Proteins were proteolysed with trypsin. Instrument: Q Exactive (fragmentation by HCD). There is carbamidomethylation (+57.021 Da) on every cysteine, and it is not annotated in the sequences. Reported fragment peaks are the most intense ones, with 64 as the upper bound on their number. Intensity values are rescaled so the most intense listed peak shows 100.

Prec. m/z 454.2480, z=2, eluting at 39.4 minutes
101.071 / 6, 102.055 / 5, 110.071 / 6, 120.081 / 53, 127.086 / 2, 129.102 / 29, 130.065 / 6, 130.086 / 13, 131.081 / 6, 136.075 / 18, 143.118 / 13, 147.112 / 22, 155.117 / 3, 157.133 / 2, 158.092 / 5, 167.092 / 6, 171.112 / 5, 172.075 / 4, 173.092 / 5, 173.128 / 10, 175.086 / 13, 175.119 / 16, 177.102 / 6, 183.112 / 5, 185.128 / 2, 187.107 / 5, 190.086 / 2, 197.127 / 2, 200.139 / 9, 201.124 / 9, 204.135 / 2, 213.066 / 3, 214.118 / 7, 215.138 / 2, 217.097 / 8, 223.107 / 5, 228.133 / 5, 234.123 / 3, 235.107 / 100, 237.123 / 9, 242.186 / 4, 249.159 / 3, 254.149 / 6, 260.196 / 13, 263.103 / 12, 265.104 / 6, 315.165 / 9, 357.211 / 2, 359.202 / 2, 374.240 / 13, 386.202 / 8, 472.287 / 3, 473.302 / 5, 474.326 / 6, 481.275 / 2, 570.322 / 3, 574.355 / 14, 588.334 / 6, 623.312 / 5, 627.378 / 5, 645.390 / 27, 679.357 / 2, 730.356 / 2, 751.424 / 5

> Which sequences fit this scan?
DFATVNIK - secure, 99%

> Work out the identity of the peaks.
120.081 = imm. F | 129.102 = y1-18 | 130.086 = y1-17 | 147.112 = y1 | 173.092 = int AT | 173.128 = int TV-28 | 183.112 = int TV-18 | 200.139 = int NI-28 | 201.124 = int TV | 214.118 = int VN | 228.133 = int NI | 235.107 = a2 | 242.186 = y2-18 | 260.196 = y2 | 263.103 = b2 | 315.165 = int TVN | 357.211 = y3-17 | 374.240 = y3 | 386.202 = int ATVN | 473.302 = y4 | 574.355 = y5 | 627.378 = y6-18 | 645.390 = y6

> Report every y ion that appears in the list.
y1, y2, y3, y4, y5 and y6.

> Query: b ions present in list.
b2.